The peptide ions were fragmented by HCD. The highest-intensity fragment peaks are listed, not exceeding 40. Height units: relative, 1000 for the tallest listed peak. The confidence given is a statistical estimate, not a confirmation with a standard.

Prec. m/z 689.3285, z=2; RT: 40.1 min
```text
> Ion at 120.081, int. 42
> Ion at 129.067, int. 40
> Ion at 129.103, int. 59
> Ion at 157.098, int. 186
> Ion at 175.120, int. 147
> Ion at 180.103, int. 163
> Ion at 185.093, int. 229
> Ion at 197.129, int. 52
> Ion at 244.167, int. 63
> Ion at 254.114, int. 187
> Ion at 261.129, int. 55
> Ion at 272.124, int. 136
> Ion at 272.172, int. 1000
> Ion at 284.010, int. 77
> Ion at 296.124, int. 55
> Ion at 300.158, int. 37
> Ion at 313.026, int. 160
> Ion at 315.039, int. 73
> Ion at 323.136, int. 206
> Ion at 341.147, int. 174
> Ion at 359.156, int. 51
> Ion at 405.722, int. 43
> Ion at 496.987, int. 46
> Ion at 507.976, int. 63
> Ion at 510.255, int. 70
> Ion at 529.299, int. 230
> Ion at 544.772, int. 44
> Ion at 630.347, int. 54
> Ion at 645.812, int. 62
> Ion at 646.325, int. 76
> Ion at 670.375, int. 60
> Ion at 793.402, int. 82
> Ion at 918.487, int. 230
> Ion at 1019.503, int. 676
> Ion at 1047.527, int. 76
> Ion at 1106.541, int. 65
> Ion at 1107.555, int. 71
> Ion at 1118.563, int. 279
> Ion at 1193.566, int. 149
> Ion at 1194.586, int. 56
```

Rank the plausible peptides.
SPSSPEYTPTSPK
Conf.: 0.90

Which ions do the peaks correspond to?
244.167: y2
529.299: y5
630.347: y6
793.402: y7
1019.503: y9
510.255: y9^2
1106.541: y10
1193.566: y11
645.812: y12^2
185.093: b2
272.124: b3
359.156: b4
129.103: y1-H2O
544.772: y10-H2O^2
254.114: b3-H2O
341.147: b4-H2O
157.098: a2
300.158: internal-TPT

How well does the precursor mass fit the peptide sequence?
The m/z calculates to 689.3303, so the error is -2.6 ppm.